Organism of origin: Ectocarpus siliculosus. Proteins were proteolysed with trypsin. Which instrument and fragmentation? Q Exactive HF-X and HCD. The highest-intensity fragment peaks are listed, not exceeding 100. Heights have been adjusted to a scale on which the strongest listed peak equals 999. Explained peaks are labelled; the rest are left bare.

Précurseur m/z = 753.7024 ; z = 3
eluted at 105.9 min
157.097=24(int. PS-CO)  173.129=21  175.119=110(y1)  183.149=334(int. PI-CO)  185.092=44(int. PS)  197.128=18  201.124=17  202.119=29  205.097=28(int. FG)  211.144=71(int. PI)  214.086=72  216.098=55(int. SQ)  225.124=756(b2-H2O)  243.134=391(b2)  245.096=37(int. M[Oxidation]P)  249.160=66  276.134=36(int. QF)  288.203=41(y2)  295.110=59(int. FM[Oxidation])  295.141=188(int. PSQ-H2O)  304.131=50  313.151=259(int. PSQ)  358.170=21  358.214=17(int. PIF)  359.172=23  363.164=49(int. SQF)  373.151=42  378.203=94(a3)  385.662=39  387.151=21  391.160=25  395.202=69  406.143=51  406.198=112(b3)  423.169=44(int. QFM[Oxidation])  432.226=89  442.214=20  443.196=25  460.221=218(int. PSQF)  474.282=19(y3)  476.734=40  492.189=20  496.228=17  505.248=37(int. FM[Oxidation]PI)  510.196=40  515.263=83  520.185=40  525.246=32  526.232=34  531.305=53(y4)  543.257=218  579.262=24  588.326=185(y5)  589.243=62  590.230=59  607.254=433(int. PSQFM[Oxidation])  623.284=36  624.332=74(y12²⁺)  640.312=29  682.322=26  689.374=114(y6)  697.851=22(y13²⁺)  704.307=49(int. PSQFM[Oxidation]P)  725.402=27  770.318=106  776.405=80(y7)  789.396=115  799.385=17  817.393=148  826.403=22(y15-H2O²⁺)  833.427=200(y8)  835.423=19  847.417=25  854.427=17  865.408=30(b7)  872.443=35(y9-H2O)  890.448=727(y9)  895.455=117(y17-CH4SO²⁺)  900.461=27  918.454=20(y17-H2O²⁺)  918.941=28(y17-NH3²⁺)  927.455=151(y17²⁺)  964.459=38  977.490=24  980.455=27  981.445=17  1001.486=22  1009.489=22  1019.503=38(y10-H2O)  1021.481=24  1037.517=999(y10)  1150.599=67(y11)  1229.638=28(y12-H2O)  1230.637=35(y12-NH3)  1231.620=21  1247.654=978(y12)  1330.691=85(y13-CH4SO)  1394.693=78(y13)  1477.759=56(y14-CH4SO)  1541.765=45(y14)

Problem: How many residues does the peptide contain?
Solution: The peptide has 20 residues.

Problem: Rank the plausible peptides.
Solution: [Acetyl]-SLYPSQFM[Oxidation]PIFGGSTGGWLR
ID confidence: high, 99%

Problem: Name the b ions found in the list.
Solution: b2, b3 and b7.

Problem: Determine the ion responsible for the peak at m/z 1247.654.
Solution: Ion y12 is the peak at m/z 1247.654: the last 12 residues (PIFGGSTGGWLR), charge 1+.

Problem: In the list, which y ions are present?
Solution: y1, y2, y3, y4, y5, y6, y7, y8, y9, y10, y11, y12, y13, y14 and y17.